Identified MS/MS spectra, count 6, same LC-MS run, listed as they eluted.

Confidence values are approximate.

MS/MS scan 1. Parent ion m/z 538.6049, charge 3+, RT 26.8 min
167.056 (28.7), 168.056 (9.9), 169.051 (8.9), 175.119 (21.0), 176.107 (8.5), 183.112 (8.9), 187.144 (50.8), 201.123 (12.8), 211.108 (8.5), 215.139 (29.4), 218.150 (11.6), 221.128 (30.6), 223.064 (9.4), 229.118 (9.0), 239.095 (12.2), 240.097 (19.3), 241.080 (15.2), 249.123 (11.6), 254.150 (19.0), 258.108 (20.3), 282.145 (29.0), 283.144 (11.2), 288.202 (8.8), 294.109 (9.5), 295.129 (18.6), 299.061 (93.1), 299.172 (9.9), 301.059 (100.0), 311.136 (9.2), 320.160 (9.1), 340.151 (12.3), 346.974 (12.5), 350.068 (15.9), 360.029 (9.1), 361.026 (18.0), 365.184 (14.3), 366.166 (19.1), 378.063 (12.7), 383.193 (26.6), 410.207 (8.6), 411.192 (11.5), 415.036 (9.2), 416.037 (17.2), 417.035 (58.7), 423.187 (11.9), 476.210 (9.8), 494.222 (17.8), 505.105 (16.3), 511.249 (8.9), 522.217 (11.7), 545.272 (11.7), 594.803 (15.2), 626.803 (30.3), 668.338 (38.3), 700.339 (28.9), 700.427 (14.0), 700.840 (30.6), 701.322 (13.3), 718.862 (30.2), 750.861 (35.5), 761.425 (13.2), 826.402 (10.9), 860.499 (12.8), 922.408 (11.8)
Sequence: ITFYQDRPDIM[+15.9949]AK (99%)
Molecular formula: C72H112N18O22S; Calculated monoisotopic mass: 1612.7919 Da; Precursor error: +0.6 ppm; Backbone bonds with an ion: 6 of 12
Ions assigned:
167.056 (28.7) (unassigned), 168.056 (9.9) (unassigned), 169.051 (8.9) (unassigned), 175.119 (21.0) (unassigned), 176.107 (8.5) (unassigned), 183.112 (8.9) (unassigned), 187.144 (50.8) (a2), 201.123 (12.8) (y2-NH3), 211.108 (8.5) (unassigned), 215.139 (29.4) (b2), 218.150 (11.6) (y2), 221.128 (30.6) (unassigned), 223.064 (9.4) (unassigned), 229.118 (9.0) (unassigned), 239.095 (12.2) (unassigned), 240.097 (19.3) (unassigned), 241.080 (15.2) (unassigned), 249.123 (11.6) (unassigned), 254.150 (19.0) (unassigned), 258.108 (20.3) (unassigned), 282.145 (29.0) (unassigned), 283.144 (11.2) (unassigned), 288.202 (8.8) (unassigned), 294.109 (9.5) (unassigned), 295.129 (18.6) (unassigned), 299.061 (93.1) (unassigned), 299.172 (9.9) (unassigned), 301.059 (100.0) (unassigned), 311.136 (9.2) (unassigned), 320.160 (9.1) (unassigned), 340.151 (12.3) (unassigned), 346.974 (12.5) (unassigned), 350.068 (15.9) (unassigned), 360.029 (9.1) (unassigned), 361.026 (18.0) (unassigned), 365.184 (14.3) (y3), 366.166 (19.1) (unassigned), 378.063 (12.7) (unassigned), 383.193 (26.6) (unassigned), 410.207 (8.6) (unassigned), 411.192 (11.5) (unassigned), 415.036 (9.2) (unassigned), 416.037 (17.2) (unassigned), 417.035 (58.7) (unassigned), 423.187 (11.9) (unassigned), 476.210 (9.8) (unassigned), 494.222 (17.8) (unassigned), 505.105 (16.3) (unassigned), 511.249 (8.9) (unassigned), 522.217 (11.7) (unassigned), 545.272 (11.7) (y9++), 594.803 (15.2) (y10-CH4SO++), 626.803 (30.3) (y10++), 668.338 (38.3) (y11-CH4SO++), 700.339 (28.9) (y11++), 700.427 (14.0) (unassigned), 700.840 (30.6) (y11++ isotope), 701.322 (13.3) (unassigned), 718.862 (30.2) (y12-CH4SO++), 750.861 (35.5) (y12++), 761.425 (13.2) (unassigned), 826.402 (10.9) (unassigned), 860.499 (12.8) (unassigned), 922.408 (11.8) (unassigned)

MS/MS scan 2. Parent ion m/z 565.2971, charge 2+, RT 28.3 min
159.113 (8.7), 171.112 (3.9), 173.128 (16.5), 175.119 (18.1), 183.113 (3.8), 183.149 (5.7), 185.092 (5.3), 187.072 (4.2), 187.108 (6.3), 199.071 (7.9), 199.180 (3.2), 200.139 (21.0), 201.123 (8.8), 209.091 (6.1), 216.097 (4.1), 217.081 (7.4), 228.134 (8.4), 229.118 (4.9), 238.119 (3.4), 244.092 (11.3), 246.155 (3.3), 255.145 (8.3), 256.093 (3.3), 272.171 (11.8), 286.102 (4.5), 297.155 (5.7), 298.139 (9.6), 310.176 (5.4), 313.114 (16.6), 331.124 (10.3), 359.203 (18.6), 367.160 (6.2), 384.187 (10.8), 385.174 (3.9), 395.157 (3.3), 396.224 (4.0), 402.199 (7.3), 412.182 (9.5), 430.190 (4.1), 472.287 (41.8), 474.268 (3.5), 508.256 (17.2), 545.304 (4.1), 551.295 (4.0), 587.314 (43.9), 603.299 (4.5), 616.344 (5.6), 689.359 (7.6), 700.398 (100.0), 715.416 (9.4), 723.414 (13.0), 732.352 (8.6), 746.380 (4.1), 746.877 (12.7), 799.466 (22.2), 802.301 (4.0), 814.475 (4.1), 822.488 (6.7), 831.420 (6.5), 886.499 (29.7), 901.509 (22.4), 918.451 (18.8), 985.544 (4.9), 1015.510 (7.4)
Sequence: GGESVLDLSPR (99%)
Molecular formula: C47H80N14O18; Calculated monoisotopic mass: 1128.5775 Da; Precursor error: +1.9 ppm; Backbone bonds with an ion: 8 of 10
Ions assigned:
159.113 (8.7) (int. SV-CO), 171.112 (3.9) (unassigned), 173.128 (16.5) (int. LS-CO), 175.119 (18.1) (y1), 183.113 (3.8) (int. LS-H2O), 183.149 (5.7) (unassigned), 185.092 (5.3) (int. SP), 187.072 (4.2) (int. GE), 187.108 (6.3) (int. SV), 199.071 (7.9) (int. ES-H2O), 199.180 (3.2) (unassigned), 200.139 (21.0) (unassigned), 201.123 (8.8) (int. LS), 209.091 (6.1) (unassigned), 216.097 (4.1) (a3), 217.081 (7.4) (int. ES), 228.134 (8.4) (unassigned), 229.118 (4.9) (int. LD), 238.119 (3.4) (unassigned), 244.092 (11.3) (b3), 246.155 (3.3) (unassigned), 255.145 (8.3) (y2-NH3), 256.093 (3.3) (unassigned), 272.171 (11.8) (y2), 286.102 (4.5) (unassigned), 297.155 (5.7) (unassigned), 298.139 (9.6) (unassigned), 310.176 (5.4) (unassigned), 313.114 (16.6) (b4-H2O), 331.124 (10.3) (b4), 359.203 (18.6) (y3), 367.160 (6.2) (unassigned), 384.187 (10.8) (unassigned), 385.174 (3.9) (unassigned), 395.157 (3.3) (unassigned), 396.224 (4.0) (unassigned), 402.199 (7.3) (a5), 412.182 (9.5) (b5-H2O), 430.190 (4.1) (b5), 472.287 (41.8) (y4), 474.268 (3.5) (unassigned), 508.256 (17.2) (unassigned), 545.304 (4.1) (unassigned), 551.295 (4.0) (unassigned), 587.314 (43.9) (y5), 603.299 (4.5) (unassigned), 616.344 (5.6) (unassigned), 689.359 (7.6) (unassigned), 700.398 (100.0) (y6), 715.416 (9.4) (unassigned), 723.414 (13.0) (unassigned), 732.352 (8.6) (unassigned), 746.380 (4.1) (unassigned), 746.877 (12.7) (unassigned), 799.466 (22.2) (y7), 802.301 (4.0) (unassigned), 814.475 (4.1) (unassigned), 822.488 (6.7) (unassigned), 831.420 (6.5) (unassigned), 886.499 (29.7) (y8), 901.509 (22.4) (unassigned), 918.451 (18.8) (unassigned), 985.544 (4.9) (unassigned), 1015.510 (7.4) (unassigned)

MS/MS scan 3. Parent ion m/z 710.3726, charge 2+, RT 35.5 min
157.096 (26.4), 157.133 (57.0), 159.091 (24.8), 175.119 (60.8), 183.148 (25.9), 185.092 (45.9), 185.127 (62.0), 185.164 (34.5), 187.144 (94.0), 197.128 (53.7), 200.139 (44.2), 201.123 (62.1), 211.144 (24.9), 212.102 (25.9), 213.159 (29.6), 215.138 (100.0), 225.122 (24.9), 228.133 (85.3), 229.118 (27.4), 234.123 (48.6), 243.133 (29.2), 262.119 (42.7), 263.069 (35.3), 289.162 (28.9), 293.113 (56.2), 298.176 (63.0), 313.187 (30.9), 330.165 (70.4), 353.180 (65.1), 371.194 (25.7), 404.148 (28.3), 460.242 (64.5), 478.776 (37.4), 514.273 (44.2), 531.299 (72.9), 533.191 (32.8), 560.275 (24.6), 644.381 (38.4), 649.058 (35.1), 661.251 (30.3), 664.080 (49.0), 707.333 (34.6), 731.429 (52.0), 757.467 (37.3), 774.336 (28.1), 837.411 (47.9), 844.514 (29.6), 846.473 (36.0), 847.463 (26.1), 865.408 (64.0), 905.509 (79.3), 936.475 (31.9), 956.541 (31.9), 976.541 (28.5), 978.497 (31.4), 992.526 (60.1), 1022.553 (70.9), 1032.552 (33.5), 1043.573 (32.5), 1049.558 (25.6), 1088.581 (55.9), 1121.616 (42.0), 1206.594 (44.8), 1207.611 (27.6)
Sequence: ALM[+15.9949]DEIAVIATEK (90%)
Molecular formula: C61H106N14O22S; Calculated monoisotopic mass: 1418.7327 Da; Precursor error: -1.4 ppm; Backbone bonds with an ion: 4 of 12
Ions assigned:
157.096 (26.4) (unassigned), 157.133 (57.0) (a2), 159.091 (24.8) (unassigned), 175.119 (60.8) (unassigned), 183.148 (25.9) (unassigned), 185.092 (45.9) (unassigned), 185.127 (62.0) (b2), 185.164 (34.5) (unassigned), 187.144 (94.0) (unassigned), 197.128 (53.7) (unassigned), 200.139 (44.2) (unassigned), 201.123 (62.1) (unassigned), 211.144 (24.9) (unassigned), 212.102 (25.9) (unassigned), 213.159 (29.6) (unassigned), 215.138 (100.0) (unassigned), 225.122 (24.9) (unassigned), 228.133 (85.3) (unassigned), 229.118 (27.4) (unassigned), 234.123 (48.6) (unassigned), 243.133 (29.2) (unassigned), 262.119 (42.7) (unassigned), 263.069 (35.3) (unassigned), 289.162 (28.9) (unassigned), 293.113 (56.2) (unassigned), 298.176 (63.0) (unassigned), 313.187 (30.9) (unassigned), 330.165 (70.4) (unassigned), 353.180 (65.1) (unassigned), 371.194 (25.7) (unassigned), 404.148 (28.3) (unassigned), 460.242 (64.5) (unassigned), 478.776 (37.4) (y9-NH3++), 514.273 (44.2) (unassigned), 531.299 (72.9) (unassigned), 533.191 (32.8) (unassigned), 560.275 (24.6) (unassigned), 644.381 (38.4) (unassigned), 649.058 (35.1) (unassigned), 661.251 (30.3) (unassigned), 664.080 (49.0) (unassigned), 707.333 (34.6) (unassigned), 731.429 (52.0) (y7), 757.467 (37.3) (unassigned), 774.336 (28.1) (unassigned), 837.411 (47.9) (unassigned), 844.514 (29.6) (y8), 846.473 (36.0) (unassigned), 847.463 (26.1) (unassigned), 865.408 (64.0) (unassigned), 905.509 (79.3) (unassigned), 936.475 (31.9) (unassigned), 956.541 (31.9) (y9-NH3), 976.541 (28.5) (unassigned), 978.497 (31.4) (unassigned), 992.526 (60.1) (unassigned), 1022.553 (70.9) (unassigned), 1032.552 (33.5) (unassigned), 1043.573 (32.5) (unassigned), 1049.558 (25.6) (unassigned), 1088.581 (55.9) (y10), 1121.616 (42.0) (unassigned), 1206.594 (44.8) (unassigned), 1207.611 (27.6) (unassigned)

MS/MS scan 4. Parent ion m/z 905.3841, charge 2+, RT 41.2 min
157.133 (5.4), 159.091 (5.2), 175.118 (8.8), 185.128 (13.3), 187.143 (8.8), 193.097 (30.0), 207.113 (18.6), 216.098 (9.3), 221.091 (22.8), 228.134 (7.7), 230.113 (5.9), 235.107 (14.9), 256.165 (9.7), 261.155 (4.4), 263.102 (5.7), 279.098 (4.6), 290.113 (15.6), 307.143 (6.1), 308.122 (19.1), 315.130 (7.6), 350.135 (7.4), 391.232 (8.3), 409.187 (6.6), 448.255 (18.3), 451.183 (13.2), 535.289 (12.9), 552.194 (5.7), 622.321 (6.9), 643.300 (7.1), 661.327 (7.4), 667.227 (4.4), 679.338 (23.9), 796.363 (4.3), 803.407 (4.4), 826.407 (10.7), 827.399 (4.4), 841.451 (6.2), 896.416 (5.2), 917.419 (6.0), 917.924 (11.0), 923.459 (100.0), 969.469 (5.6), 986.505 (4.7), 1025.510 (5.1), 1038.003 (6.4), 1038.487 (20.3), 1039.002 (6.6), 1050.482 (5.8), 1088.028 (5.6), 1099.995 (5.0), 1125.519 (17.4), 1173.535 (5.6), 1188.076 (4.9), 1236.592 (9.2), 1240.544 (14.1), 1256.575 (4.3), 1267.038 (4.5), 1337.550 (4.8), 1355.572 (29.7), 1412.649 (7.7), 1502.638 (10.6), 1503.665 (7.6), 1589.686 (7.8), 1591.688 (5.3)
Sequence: GYSFDDSDPFGSSGPFK (99%)
Molecular formula: C82H108N18O29; Calculated monoisotopic mass: 1808.7530 Da; Precursor error: +0.4 ppm; Backbone bonds with an ion: 13 of 16
Ions assigned:
157.133 (5.4) (unassigned), 159.091 (5.2) (unassigned), 175.118 (8.8) (unassigned), 185.128 (13.3) (unassigned), 187.143 (8.8) (unassigned), 193.097 (30.0) (a2), 207.113 (18.6) (int. SF-CO), 216.098 (9.3) (unassigned), 221.091 (22.8) (b2), 228.134 (7.7) (unassigned), 230.113 (5.9) (unassigned), 235.107 (14.9) (int. SF), 256.165 (9.7) (unassigned), 261.155 (4.4) (unassigned), 263.102 (5.7) (int. FD), 279.098 (4.6) (unassigned), 290.113 (15.6) (b3-H2O), 307.143 (6.1) (unassigned), 308.122 (19.1) (b3), 315.130 (7.6) (unassigned), 350.135 (7.4) (int. SFD), 391.232 (8.3) (y3), 409.187 (6.6) (unassigned), 448.255 (18.3) (y4), 451.183 (13.2) (unassigned), 535.289 (12.9) (y5), 552.194 (5.7) (unassigned), 622.321 (6.9) (y6), 643.300 (7.1) (unassigned), 661.327 (7.4) (y7-H2O), 667.227 (4.4) (unassigned), 679.338 (23.9) (y7), 796.363 (4.3) (unassigned), 803.407 (4.4) (unassigned), 826.407 (10.7) (y8), 827.399 (4.4) (unassigned), 841.451 (6.2) (unassigned), 896.416 (5.2) (unassigned), 917.419 (6.0) (unassigned), 917.924 (11.0) (unassigned), 923.459 (100.0) (y9), 969.469 (5.6) (unassigned), 986.505 (4.7) (unassigned), 1025.510 (5.1) (unassigned), 1038.003 (6.4) (unassigned), 1038.487 (20.3) (y10), 1039.002 (6.6) (unassigned), 1050.482 (5.8) (unassigned), 1088.028 (5.6) (unassigned), 1099.995 (5.0) (unassigned), 1125.519 (17.4) (y11), 1173.535 (5.6) (unassigned), 1188.076 (4.9) (unassigned), 1236.592 (9.2) (unassigned), 1240.544 (14.1) (y12), 1256.575 (4.3) (unassigned), 1267.038 (4.5) (unassigned), 1337.550 (4.8) (y13-H2O), 1355.572 (29.7) (y13), 1412.649 (7.7) (unassigned), 1502.638 (10.6) (y14), 1503.665 (7.6) (unassigned), 1589.686 (7.8) (unassigned), 1591.688 (5.3) (unassigned)

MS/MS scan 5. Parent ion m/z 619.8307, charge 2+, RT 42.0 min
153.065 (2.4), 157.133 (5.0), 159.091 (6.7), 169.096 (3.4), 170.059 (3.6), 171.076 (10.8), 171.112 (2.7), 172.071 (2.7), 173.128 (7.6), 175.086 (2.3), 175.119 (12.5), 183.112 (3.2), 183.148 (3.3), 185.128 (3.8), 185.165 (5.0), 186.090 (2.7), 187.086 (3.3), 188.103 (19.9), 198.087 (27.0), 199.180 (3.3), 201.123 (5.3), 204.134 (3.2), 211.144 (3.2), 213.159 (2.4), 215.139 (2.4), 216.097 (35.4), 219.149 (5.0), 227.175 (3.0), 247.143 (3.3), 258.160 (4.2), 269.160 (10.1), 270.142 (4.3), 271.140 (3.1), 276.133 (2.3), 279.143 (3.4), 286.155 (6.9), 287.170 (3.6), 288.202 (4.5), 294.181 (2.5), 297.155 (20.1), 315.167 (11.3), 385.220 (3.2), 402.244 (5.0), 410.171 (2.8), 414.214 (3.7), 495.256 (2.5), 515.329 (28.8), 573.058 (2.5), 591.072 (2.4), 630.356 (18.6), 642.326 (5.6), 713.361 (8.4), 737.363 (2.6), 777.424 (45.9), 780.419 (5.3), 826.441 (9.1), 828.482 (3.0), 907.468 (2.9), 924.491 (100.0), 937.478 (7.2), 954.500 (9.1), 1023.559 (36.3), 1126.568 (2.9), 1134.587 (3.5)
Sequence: NTVFFDINLR (99%)
Molecular formula: C57H87N15O16; Calculated monoisotopic mass: 1237.6455 Da; Precursor error: +1.1 ppm; Backbone bonds with an ion: 8 of 9
Ions assigned:
153.065 (2.4) (unassigned), 157.133 (5.0) (unassigned), 159.091 (6.7) (unassigned), 169.096 (3.4) (unassigned), 170.059 (3.6) (unassigned), 171.076 (10.8) (unassigned), 171.112 (2.7) (unassigned), 172.071 (2.7) (unassigned), 173.128 (7.6) (int. TV-CO), 175.086 (2.3) (unassigned), 175.119 (12.5) (y1), 183.112 (3.2) (int. TV-H2O), 183.148 (3.3) (unassigned), 185.128 (3.8) (unassigned), 185.165 (5.0) (unassigned), 186.090 (2.7) (unassigned), 187.086 (3.3) (unassigned), 188.103 (19.9) (a2), 198.087 (27.0) (b2-H2O), 199.180 (3.3) (unassigned), 201.123 (5.3) (int. TV), 204.134 (3.2) (unassigned), 211.144 (3.2) (unassigned), 213.159 (2.4) (unassigned), 215.139 (2.4) (unassigned), 216.097 (35.4) (b2), 219.149 (5.0) (int. VF-CO), 227.175 (3.0) (unassigned), 247.143 (3.3) (int. VF), 258.160 (4.2) (unassigned), 269.160 (10.1) (unassigned), 270.142 (4.3) (unassigned), 271.140 (3.1) (unassigned), 276.133 (2.3) (unassigned), 279.143 (3.4) (unassigned), 286.155 (6.9) (unassigned), 287.170 (3.6) (a3), 288.202 (4.5) (y2), 294.181 (2.5) (unassigned), 297.155 (20.1) (b3-H2O), 315.167 (11.3) (b3), 385.220 (3.2) (y3-NH3), 402.244 (5.0) (y3), 410.171 (2.8) (int. FFD), 414.214 (3.7) (unassigned), 495.256 (2.5) (int. TVFF), 515.329 (28.8) (y4), 573.058 (2.5) (unassigned), 591.072 (2.4) (unassigned), 630.356 (18.6) (y5), 642.326 (5.6) (unassigned), 713.361 (8.4) (unassigned), 737.363 (2.6) (unassigned), 777.424 (45.9) (y6), 780.419 (5.3) (unassigned), 826.441 (9.1) (unassigned), 828.482 (3.0) (unassigned), 907.468 (2.9) (y7-NH3), 924.491 (100.0) (y7), 937.478 (7.2) (unassigned), 954.500 (9.1) (unassigned), 1023.559 (36.3) (y8), 1126.568 (2.9) (unassigned), 1134.587 (3.5) (unassigned)

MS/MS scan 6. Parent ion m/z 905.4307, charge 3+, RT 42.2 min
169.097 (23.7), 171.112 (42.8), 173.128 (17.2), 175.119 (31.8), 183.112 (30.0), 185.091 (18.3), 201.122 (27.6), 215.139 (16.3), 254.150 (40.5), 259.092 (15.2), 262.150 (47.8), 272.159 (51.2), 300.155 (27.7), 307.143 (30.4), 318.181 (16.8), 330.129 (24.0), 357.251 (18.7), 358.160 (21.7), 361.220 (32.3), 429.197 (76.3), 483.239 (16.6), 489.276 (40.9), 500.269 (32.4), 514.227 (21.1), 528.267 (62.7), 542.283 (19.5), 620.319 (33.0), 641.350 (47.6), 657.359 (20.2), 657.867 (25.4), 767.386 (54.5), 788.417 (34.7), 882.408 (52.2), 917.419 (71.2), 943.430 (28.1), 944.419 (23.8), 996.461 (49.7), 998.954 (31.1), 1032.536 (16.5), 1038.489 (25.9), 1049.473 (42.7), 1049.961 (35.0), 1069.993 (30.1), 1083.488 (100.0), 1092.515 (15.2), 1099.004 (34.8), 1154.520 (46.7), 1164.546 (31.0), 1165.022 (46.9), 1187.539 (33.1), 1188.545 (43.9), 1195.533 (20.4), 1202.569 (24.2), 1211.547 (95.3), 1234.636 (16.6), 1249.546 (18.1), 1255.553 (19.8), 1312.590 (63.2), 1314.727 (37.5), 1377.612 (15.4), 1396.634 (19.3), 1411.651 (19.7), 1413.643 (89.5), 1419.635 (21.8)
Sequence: VAEEVIFGQDNVTTGASNDFMQVSR (99%)
Molecular formula: C115H180N32O42S; Calculated monoisotopic mass: 2713.2654 Da; Precursor error: +1.8 ppm; Backbone bonds with an ion: 20 of 24
Ions assigned:
169.097 (23.7) (unassigned), 171.112 (42.8) (b2), 173.128 (17.2) (int. VT-CO), 175.119 (31.8) (y1), 183.112 (30.0) (int. VT-H2O), 185.091 (18.3) (unassigned), 201.122 (27.6) (int. VT), 215.139 (16.3) (unassigned), 254.150 (40.5) (unassigned), 259.092 (15.2) (int. EE), 262.150 (47.8) (y2), 272.159 (51.2) (a3), 300.155 (27.7) (b3), 307.143 (30.4) (unassigned), 318.181 (16.8) (int. IFG), 330.129 (24.0) (int. AEE), 357.251 (18.7) (unassigned), 358.160 (21.7) (int. EEV), 361.220 (32.3) (y3), 429.197 (76.3) (b4), 483.239 (16.6) (unassigned), 489.276 (40.9) (y4), 500.269 (32.4) (a5), 514.227 (21.1) (unassigned), 528.267 (62.7) (b5), 542.283 (19.5) (unassigned), 620.319 (33.0) (y5), 641.350 (47.6) (b6), 657.359 (20.2) (unassigned), 657.867 (25.4) (unassigned), 767.386 (54.5) (y6), 788.417 (34.7) (b7), 882.408 (52.2) (y7), 917.419 (71.2) (unassigned), 943.430 (28.1) (unassigned), 944.419 (23.8) (unassigned), 996.461 (49.7) (y8), 998.954 (31.1) (unassigned), 1032.536 (16.5) (unassigned), 1038.489 (25.9) (unassigned), 1049.473 (42.7) (unassigned), 1049.961 (35.0) (unassigned), 1069.993 (30.1) (unassigned), 1083.488 (100.0) (y9), 1092.515 (15.2) (unassigned), 1099.004 (34.8) (unassigned), 1154.520 (46.7) (y10), 1164.546 (31.0) (unassigned), 1165.022 (46.9) (unassigned), 1187.539 (33.1) (unassigned), 1188.545 (43.9) (unassigned), 1195.533 (20.4) (unassigned), 1202.569 (24.2) (b11), 1211.547 (95.3) (y11), 1234.636 (16.6) (unassigned), 1249.546 (18.1) (unassigned), 1255.553 (19.8) (unassigned), 1312.590 (63.2) (y12), 1314.727 (37.5) (unassigned), 1377.612 (15.4) (unassigned), 1396.634 (19.3) (unassigned), 1411.651 (19.7) (unassigned), 1413.643 (89.5) (y13), 1419.635 (21.8) (unassigned)

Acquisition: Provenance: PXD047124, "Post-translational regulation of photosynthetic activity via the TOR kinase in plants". The biological material was derived from Nicotiana benthamiana. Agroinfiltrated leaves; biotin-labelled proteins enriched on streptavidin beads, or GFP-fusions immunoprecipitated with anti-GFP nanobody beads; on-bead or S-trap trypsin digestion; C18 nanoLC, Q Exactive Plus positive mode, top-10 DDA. Recorded for this sample: material: leaf; treatment: biotin labelling; time: 30 min; extract: streptavidin enrichment of biotinylated proteins. Cleaved with trypsin. Which fragmentation method? HCD.